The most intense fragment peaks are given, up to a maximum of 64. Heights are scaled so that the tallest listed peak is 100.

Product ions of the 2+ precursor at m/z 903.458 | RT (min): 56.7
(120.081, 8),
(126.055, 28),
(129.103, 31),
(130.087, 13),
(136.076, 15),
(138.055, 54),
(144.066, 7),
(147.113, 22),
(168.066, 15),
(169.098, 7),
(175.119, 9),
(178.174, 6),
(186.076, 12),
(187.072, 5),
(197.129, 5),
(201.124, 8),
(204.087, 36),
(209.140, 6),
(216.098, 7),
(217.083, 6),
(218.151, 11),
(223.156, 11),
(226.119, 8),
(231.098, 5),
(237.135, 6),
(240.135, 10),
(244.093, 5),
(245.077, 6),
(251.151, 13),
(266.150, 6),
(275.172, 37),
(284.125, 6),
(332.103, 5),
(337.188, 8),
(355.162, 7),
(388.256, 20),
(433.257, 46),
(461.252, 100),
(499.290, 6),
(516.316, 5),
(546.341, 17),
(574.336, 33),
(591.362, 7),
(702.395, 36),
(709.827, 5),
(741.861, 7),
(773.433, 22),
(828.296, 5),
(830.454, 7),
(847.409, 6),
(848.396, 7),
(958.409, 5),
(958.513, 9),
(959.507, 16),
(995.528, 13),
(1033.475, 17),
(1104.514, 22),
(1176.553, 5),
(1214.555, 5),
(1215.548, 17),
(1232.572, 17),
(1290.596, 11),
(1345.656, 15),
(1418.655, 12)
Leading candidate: EIVHIQAGQ[Ammonia-loss]C[Carbamidomethyl]GNQIGAK (confidence 0.70)
Measured neutral mass: 1804.901 Da
Fragment assignments:
(120.081, 8) n/a,
(126.055, 28) n/a,
(129.103, 31) y1-H2O,
(130.087, 13) y1-NH3,
(136.076, 15) n/a,
(138.055, 54) n/a,
(144.066, 7) n/a,
(147.113, 22) y1,
(168.066, 15) n/a,
(169.098, 7) n/a,
(175.119, 9) n/a,
(178.174, 6) n/a,
(186.076, 12) n/a,
(187.072, 5) n/a,
(197.129, 5) n/a,
(201.124, 8) y2-NH3,
(204.087, 36) n/a,
(209.140, 6) int(VH-CO),
(216.098, 7) n/a,
(217.083, 6) n/a,
(218.151, 11) y2,
(223.156, 11) int(HI-CO),
(226.119, 8) n/a,
(231.098, 5) n/a,
(237.135, 6) int(VH),
(240.135, 10) n/a,
(244.093, 5) n/a,
(245.077, 6) n/a,
(251.151, 13) int(HI),
(266.150, 6) n/a,
(275.172, 37) y3,
(284.125, 6) n/a,
(332.103, 5) int(C[Carbamidomethyl]GN),
(337.188, 8) n/a,
(355.162, 7) n/a,
(388.256, 20) y4,
(433.257, 46) n/a,
(461.252, 100) b4-H2O,
(499.290, 6) y5-NH3,
(516.316, 5) y5,
(546.341, 17) n/a,
(574.336, 33) b5-H2O,
(591.362, 7) n/a,
(702.395, 36) b6-H2O,
(709.827, 5) b13²⁺,
(741.861, 7) n/a,
(773.433, 22) b7-H2O,
(828.296, 5) n/a,
(830.454, 7) b8-H2O,
(847.409, 6) y8,
(848.396, 7) n/a,
(958.409, 5) n/a,
(958.513, 9) n/a,
(959.507, 16) b9,
(995.528, 13) n/a,
(1033.475, 17) n/a,
(1104.514, 22) n/a,
(1176.553, 5) b11,
(1214.555, 5) y12,
(1215.548, 17) n/a,
(1232.572, 17) n/a,
(1290.596, 11) b12,
(1345.656, 15) n/a,
(1418.655, 12) b13

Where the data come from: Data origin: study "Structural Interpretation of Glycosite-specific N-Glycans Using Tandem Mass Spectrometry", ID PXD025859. The study develops StrucGP, an algorithm for interpreting site-specific N-glycan structures on intact glycopeptides from tandem mass spectra. Intact glycopeptides from mouse brain, Drosophila cells and a mixture of four standard glycoproteins were analysed, using different combinations of desalting and enrichment columns and exoglycosidase digestions (sialidase, fucosidase, hexosaminidase, galactosidase) to validate the structure assignments. Sample details: organism: Mus musculus; material: brain; treatment: sialidase. Peptides were generated by digestion with trypsin. MS instrument: Orbitrap Fusion Lumos | fragmentation: HCD.